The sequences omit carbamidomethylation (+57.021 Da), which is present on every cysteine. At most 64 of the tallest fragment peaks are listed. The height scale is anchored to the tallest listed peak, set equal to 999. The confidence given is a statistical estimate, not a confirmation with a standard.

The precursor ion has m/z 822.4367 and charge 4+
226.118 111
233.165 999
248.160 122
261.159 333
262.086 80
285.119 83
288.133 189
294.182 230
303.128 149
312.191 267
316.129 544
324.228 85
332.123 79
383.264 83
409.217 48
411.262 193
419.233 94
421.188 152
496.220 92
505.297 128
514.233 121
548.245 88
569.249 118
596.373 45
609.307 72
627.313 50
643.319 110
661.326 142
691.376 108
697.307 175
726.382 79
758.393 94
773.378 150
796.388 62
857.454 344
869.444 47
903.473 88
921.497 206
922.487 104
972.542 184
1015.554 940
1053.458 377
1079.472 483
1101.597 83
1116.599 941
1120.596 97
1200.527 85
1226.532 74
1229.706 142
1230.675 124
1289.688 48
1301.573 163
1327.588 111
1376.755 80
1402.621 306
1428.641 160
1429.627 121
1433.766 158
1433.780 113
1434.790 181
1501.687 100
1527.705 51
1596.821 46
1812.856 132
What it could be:
* TLENTLKATFVAVSNTYGFLTPNLWKETK: 90%
Mods: none | Formula: C152H236N36O45 | Calculated mass: 3285.7285 Da | Precursor mass error: -3.3 ppm | Share of listed intensity explained: 32% | Backbone bonds with an ion: 9 of 28 | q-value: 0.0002 | Protein: Small ribosomal subunit protein uS5 (BJF96_g712, A0A2J8FMG1) | Residues: 214-242 | Precursor neutral mass: 3285.718 Da | Order not shown by the fragments: T1-T9, F10-T16, F19-L20, P22-L24, K26-E27, T28-K29
Ion assignments:
y(2): 248.160
int(SNT-H2O): 285.119
int(LTP-H2O): 294.182
int(SNT): 303.128
int(LTP): 312.191
y(4): 505.297
y(5): 691.376
b(9): 972.542
y(8): 1015.554
b(10)-H2O: 1101.597
y(9): 1116.599
y(11): 1376.755
y(12): 1433.780
y(12) iso1: 1434.790
y(13): 1596.821

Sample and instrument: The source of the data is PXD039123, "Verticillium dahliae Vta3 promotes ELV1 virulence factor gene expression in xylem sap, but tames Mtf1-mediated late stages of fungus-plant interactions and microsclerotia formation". This sample is of Verticillium dahliae JR2 origin. Mycelium grown 5 days in potato dextrose medium; protein extraction, GFP-Trap agarose pull-down, chloroform-methanol extraction, trypsin digest with RapiGest, StageTip cleanup; nanoLC-MS/MS on Q Exactive HF (HCD), MaxQuant/Perseus label-free analysis. Sample details: strain: JR2; material: mycelium; medium: potato dextrose medium; time: 5 days growth; extract: GFP-Trap pull-down eluate. Proteins were proteolysed with trypsin. Instrument | Q Exactive HF. Fragments with a clear isotope pattern were recalculated as singly charged ions.